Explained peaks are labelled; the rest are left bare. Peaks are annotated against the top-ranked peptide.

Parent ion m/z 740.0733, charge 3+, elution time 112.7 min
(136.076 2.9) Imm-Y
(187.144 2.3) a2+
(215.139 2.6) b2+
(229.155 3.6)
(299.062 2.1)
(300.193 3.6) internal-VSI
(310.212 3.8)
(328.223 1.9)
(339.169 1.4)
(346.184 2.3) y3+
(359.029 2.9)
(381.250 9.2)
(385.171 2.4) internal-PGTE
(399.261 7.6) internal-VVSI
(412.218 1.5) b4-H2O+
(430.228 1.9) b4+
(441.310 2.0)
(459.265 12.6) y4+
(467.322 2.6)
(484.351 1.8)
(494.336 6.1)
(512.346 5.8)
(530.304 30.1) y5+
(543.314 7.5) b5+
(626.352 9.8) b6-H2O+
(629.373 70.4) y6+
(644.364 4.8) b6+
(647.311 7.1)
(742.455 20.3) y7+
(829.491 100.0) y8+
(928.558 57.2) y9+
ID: TLTNLTPGTEYVVSIVALNGR (firm)
Chemical formula: C98H164N26O32; Monoisotopic mass: 2217.2005 Da; Mass error: -1.1 ppm; Explained intensity: 87%; Cleavages seen: 11 of 20; Neutral mass: 2217.198 Da; Order not shown by the fragments: T1-L2, T3-N4, P7-V12, N19-R21

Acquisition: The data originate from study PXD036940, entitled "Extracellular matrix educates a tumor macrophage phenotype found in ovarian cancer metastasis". organism=Homo sapiens. Recorded for this sample: clinical group: ovarian cancer metastasis; extract: ECM enrichment, urea solubilization, trypsin digest. The protein sample was treated with trypsin for digestion. Tandem mass spectra were obtained on Q Exactive.